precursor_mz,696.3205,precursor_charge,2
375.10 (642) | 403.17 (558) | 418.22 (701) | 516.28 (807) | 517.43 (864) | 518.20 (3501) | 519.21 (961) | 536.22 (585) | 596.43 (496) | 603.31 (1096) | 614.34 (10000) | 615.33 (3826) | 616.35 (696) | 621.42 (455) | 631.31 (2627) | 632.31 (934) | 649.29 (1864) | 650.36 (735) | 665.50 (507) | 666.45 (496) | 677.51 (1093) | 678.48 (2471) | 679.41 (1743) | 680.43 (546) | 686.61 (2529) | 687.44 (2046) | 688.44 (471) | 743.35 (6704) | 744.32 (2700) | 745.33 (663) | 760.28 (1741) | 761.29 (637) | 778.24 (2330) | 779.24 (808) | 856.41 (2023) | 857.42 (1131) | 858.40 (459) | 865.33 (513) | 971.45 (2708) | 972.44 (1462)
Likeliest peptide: EAGYDIEPDQVR (very strong)
Mods: none
Calculated mass: 1390.6365 Da
Explained intensity: 70%
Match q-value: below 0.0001
Residues whose order the peaks leave open: E1-Y4, P8-R12
Assigned peaks: {"403.17": "b4-H2O", "518.20": "b5-H2O", "519.21": "b5-H2O isotope", "536.22": "b5", "614.34": "y5", "615.33": "y5 isotope", "631.31": "b6-H2O", "632.31": "b6-H2O isotope", "649.29": "b6", "650.36": "b6 isotope", "743.35": "y6", "744.32": "y6 isotope", "760.28": "b7-H2O", "778.24": "b7", "779.24": "b7 isotope", "856.41": "y7", "857.42": "y7 isotope", "971.45": "y8", "972.44": "y8 isotope"}

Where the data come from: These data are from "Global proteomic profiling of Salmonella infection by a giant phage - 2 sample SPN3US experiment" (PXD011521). Digestion: trypsin. Mass spectrometer: LTQ Orbitrap Velos. Fragments were measured at unit resolution, so match them within 0.5 m/z.